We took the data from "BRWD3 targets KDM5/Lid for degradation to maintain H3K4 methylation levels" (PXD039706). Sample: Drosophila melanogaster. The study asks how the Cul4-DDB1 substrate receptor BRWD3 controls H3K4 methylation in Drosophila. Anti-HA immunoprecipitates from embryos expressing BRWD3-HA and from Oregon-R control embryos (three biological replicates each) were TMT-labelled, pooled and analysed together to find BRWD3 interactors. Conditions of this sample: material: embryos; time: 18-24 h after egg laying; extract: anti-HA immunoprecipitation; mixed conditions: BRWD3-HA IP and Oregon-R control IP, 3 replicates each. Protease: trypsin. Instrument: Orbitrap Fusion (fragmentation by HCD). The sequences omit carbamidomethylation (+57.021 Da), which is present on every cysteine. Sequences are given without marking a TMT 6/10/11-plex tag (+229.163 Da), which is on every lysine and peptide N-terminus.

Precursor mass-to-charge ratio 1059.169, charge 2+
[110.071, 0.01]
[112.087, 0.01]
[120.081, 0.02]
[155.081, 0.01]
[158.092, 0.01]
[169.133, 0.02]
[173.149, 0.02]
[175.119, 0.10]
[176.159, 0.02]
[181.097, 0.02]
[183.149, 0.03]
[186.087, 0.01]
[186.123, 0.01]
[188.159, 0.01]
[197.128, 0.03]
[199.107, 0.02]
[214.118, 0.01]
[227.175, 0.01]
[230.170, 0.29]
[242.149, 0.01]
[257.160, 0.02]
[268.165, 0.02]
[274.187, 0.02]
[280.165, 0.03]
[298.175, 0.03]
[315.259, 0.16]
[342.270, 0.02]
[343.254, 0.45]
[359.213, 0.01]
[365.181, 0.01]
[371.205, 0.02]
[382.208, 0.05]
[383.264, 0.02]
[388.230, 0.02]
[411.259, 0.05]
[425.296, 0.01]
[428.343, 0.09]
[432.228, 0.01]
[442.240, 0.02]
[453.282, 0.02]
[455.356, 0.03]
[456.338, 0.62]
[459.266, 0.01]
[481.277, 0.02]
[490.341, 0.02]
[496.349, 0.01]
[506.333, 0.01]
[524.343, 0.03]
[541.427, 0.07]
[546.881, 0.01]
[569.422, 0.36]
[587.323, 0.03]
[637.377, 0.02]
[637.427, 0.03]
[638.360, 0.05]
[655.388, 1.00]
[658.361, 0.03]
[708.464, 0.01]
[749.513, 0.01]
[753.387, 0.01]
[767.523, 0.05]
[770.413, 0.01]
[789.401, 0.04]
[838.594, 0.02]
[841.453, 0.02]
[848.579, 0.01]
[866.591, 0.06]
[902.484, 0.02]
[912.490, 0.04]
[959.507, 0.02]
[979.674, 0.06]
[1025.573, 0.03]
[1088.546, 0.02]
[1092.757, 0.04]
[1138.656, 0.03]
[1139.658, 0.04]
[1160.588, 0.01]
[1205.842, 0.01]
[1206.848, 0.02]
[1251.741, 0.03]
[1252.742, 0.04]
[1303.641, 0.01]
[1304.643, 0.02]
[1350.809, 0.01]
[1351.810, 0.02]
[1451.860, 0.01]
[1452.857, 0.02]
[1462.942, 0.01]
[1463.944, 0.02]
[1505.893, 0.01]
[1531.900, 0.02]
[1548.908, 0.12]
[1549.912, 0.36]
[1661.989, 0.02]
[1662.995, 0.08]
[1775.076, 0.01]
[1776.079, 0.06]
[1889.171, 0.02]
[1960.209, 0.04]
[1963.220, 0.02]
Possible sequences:
1. LLLPTVLLLAADPVANVR (99%)
PTMs: only the fixed ones
Molecular formula: C96[13C]4H174N23[15N]O25
Calculated mass: 2116.3187 Da
Explained intensity: 78%
Cleavages seen: 16 of 17
Protein: Serine/threonine-protein phosphatase PP2A 65 kDa regulatory subunit (Pp2A-29B, P36179)
Taxon: Drosophila melanogaster
Observed mass: 2116.323 Da
Order not shown by the fragments: P13-V14
Peak assignments: [(655.388, "y6"), (456.338, "b2"), (343.254, "b1"), (569.422, "b3"), (230.170, "intact tag"), (315.259, "a1"), (1548.908, "y15"), (175.119, "y1"), (428.343, "a2"), (541.427, "a3"), (866.591, "b6"), (979.674, "b7"), (767.523, "b5"), (382.208, "internal-PVAN"), (638.360, "y6-NH3"), (411.259, "internal-LPTV"), (1252.742, "y12 isotope"), (912.490, "y9"), (1092.757, "b8"), (298.175, "internal-PTV"), (1251.741, "y12"), (524.343, "internal-PTVLL"), (197.128, "internal-PV"), (1025.573, "y10"), (1138.656, "y11"), (280.165, "internal-PTV-H2O"), (637.427, "internal-PTVLLL"), (268.165, "internal-PVA"), (371.205, "y3-NH3"), (169.133, "internal-PV-CO"), (442.240, "y4-NH3"), (257.160, "y2-NH3"), (274.187, "y2"), (199.107, "internal-PT"), (1661.989, "y16"), (1452.857, "y14 isotope"), (181.097, "internal-PT-H2O"), (481.277, "internal-PVANV"), (838.594, "a6"), (1206.848, "b9 isotope"), (388.230, "y3"), (841.453, "y8"), (753.387, "y7-NH3"), (227.175, "internal-LL"), (459.266, "y4"), (848.579, "b6-H2O"), (1205.842, "b9"), (186.087, "internal-AN"), (1775.076, "y17"), (214.118, "internal-NV"), (158.092, "y1-NH3"), (1451.860, "y14"), (770.413, "y7"), (749.513, "b5-H2O"), (1462.942, "b12"), (186.123, "internal-NV-CO"), (112.087, "Imm-R-NH3"), (1350.809, "y13")]